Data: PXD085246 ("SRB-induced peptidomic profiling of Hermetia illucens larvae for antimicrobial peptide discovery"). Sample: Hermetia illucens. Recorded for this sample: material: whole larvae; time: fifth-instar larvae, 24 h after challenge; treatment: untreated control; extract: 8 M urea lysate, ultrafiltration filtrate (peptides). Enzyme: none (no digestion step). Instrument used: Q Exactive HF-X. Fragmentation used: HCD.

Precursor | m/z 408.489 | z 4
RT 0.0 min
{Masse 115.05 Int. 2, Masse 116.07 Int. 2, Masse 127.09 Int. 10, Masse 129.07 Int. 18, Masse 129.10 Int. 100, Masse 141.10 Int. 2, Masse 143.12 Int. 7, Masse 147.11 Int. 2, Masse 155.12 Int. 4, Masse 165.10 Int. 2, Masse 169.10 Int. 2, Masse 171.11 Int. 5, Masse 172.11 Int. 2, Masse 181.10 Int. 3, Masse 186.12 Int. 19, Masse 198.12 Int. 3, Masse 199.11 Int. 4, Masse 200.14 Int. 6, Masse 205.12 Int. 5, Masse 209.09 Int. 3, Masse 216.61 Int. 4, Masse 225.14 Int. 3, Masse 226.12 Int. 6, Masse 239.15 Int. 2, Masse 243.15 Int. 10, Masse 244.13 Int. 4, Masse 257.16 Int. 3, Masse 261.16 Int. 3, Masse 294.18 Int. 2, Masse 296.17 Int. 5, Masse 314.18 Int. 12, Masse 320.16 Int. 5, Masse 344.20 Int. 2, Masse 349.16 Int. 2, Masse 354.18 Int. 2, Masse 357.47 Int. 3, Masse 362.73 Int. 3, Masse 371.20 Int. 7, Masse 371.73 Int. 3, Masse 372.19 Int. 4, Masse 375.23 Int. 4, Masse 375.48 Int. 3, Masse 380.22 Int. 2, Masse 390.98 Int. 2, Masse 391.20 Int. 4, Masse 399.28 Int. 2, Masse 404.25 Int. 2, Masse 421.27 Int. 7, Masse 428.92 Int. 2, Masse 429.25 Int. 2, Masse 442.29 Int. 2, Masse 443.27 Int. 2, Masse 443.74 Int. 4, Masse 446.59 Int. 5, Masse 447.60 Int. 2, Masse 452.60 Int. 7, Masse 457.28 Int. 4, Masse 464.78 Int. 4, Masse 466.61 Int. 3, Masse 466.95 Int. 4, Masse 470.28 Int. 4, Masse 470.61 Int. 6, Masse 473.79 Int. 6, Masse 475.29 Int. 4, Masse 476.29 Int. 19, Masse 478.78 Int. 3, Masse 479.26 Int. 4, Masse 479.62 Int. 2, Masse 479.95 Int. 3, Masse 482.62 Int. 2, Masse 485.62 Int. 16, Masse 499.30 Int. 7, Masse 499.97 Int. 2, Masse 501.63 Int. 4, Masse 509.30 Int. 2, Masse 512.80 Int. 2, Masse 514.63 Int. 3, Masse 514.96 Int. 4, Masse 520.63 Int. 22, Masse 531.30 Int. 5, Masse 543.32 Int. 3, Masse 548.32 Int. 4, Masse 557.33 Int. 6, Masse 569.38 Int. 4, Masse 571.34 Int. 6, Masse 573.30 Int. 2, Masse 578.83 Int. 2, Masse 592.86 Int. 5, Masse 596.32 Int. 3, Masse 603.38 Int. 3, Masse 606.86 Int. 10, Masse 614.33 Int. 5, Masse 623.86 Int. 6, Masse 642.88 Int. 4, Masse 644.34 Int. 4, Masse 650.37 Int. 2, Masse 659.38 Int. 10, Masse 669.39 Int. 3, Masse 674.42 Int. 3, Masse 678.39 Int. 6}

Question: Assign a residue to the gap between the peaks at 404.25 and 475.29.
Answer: The interval measures 71.04 and matches alanine (A), residue mass 71.04.

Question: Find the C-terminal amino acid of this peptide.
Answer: S = serine.

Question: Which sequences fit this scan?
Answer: AGGKAGKDSGKAKAKAVS
Reliability: 90%

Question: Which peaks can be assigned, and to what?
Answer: 520.63: y17+++; 129.07: b2; 314.18: b4; 659.38: y14++; 243.15: GGK internal; 452.60: b15+++; 421.27: y9-H2O++; 473.79: y10++; 678.39: b15++; 623.86: y13++; 205.12: y2; 296.17: b4-H2O; 531.30: y11++; 501.63: y16+++; 475.29: y5; 457.28: y5-H2O; 464.78: y10-H2O++; 479.26: b11++; 669.39: b15-H2O++; 674.42: y7; 257.16: GKA internal; 603.38: y6; 650.37: y14-H2O++; 578.83: b13++; 404.25: y4; 482.62: y15+++; 344.20: SGKA internal; 509.30: b17+++